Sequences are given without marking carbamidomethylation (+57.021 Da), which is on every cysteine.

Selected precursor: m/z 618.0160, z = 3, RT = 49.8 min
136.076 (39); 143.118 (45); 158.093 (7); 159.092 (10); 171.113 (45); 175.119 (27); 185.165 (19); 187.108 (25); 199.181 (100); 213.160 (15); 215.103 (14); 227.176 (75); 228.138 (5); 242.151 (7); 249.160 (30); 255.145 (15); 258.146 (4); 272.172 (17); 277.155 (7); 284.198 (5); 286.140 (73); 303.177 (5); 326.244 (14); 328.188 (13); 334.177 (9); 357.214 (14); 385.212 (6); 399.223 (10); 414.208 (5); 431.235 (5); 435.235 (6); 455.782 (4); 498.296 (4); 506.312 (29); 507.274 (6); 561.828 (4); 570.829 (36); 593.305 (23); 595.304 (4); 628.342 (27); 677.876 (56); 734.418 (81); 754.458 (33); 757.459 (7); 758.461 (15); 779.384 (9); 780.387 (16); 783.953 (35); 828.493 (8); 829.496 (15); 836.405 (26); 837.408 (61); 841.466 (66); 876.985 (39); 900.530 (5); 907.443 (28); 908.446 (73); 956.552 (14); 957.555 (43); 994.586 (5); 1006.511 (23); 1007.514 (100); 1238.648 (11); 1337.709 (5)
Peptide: VADVLVDETRPLLQGAR
Assignment confidence: confident
Close rivals: none
Modifications: none; Chemical formula: C80H138N24O26; Calculated monoisotopic mass: 1851.0214 Da; Precursor error: +2.6 ppm; Bond coverage: 13 of 16; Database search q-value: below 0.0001; Neutral mass: 1851.026 Da; Order taken from the database: P11-L13, G15-A16
Matched peaks: a2 = 143.118; y1-NH3 = 158.093; b2 = 171.113; y1 = 175.119; int VL-CO = 185.165; int DV-CO = 187.108; int VL = 213.160; int DV = 215.103; int LQ = 242.151; a3 = 258.146; b3 = 286.140; y3 = 303.177; int DVL = 328.188; a4 = 357.214; b4 = 385.212; int ADVL = 399.223; y4-NH3 = 414.208; y4 = 431.235; y8^2+ = 455.782; b5 = 498.296; y9^2+ = 506.312; y10-H2O^2+ = 561.828; y10^2+ = 570.829; y11^2+ = 628.342; y12^2+ = 677.876; y13^2+ = 734.418; y7 = 754.458; y14^2+ = 783.953; y15^2+ = 841.466; y16^2+ = 876.985; y9-NH3 = 994.586; y11-NH3 = 1238.648; y12-NH3 = 1337.709
Probable co-eluting peptide: LIVAGWSAYPR, 2+, precursor 616.84. Ions: b2 = 227.176; y2 = 272.172; b3 = 326.244; y3 = 435.235; y5 = 593.305; y6 = 779.384; y7 = 836.405; y8 = 907.443; y9 = 1006.511

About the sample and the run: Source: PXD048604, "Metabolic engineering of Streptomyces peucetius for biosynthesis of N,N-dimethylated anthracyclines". Sample source (organism): Streptomyces peucetius subsp. caesius. The industrial Streptomyces peucetius strain G001 was engineered with aclarubicin and rhodomycin pathway genes and a dnrS deletion to produce N,N-dimethylated anthracyclines. Label-free quantitative proteomics of the engineered strain MAG304, grown in E1 medium and harvested after 2, 3 or 4 days, was used to check whether the P450 DoxA is abundant enough. Cleavage enzyme: trypsin. The spectra come from Q Exactive HF, and fragmentation was by HCD.